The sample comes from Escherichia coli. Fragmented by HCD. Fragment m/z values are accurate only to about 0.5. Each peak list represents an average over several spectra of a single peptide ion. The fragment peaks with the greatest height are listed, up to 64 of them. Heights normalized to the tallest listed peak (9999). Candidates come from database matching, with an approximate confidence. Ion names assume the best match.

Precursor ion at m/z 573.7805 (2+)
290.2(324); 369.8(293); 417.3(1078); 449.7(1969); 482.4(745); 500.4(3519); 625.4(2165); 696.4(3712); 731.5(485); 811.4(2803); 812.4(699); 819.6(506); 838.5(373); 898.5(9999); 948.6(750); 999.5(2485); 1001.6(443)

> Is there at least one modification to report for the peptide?
The answer is no.

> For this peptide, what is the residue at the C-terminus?
Arginine (R)

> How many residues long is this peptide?
10 amino acid residues.

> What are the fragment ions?
| m/z | ion |
|---|---|
| 417.3 | y(3) |
| 449.7 | y(8) 2+ |
| 500.4 | y(9) 2+ |
| 625.4 | y(5) |
| 696.4 | y(6) |
| 811.4 | y(7) |
| 812.4 | y(7) M+1 |
| 898.5 | y(8) |
| 999.5 | y(9) |

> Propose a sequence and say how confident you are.
FTSDAAHELR
Match probability: 99%

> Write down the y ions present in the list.
y3, y5, y6, y7, y8 and y9.